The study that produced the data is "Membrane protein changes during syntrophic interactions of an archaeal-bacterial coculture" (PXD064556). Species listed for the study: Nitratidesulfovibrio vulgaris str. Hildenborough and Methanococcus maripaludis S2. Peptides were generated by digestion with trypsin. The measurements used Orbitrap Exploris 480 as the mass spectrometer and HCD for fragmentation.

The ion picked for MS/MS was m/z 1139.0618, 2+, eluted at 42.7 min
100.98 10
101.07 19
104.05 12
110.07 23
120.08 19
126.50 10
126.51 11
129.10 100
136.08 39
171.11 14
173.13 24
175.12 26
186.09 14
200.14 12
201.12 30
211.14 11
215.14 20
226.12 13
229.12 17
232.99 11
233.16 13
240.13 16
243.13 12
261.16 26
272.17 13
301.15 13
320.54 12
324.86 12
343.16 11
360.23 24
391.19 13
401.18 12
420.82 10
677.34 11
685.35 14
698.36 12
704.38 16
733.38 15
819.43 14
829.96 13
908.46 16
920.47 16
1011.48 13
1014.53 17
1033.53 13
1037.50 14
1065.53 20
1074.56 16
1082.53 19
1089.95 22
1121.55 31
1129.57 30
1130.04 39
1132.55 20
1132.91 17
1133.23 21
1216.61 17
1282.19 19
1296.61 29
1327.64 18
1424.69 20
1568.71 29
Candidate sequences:
1. IFVVSYGSGAGSDAFDITVTDR (0.90)
Elemental formula: C101H153N25O35
Calculated monoisotopic mass: 2276.0961 Da
Mass error: +5.7 ppm
Species: Methanococcus maripaludis
Matched peaks: [(120.08, "imm F"), (136.08, "imm Y"), (175.12, "y1"), (186.09, "int. GAG"), (233.16, "a2"), (261.16, "b2"), (360.23, "b3"), (391.19, "y3"), (704.38, "y6"), (819.43, "y7"), (1082.53, "y21(2+)"), (1130.04, "parent-H2O(2+)"), (1296.61, "y12"), (1424.69, "y14"), (1568.71, "y16")]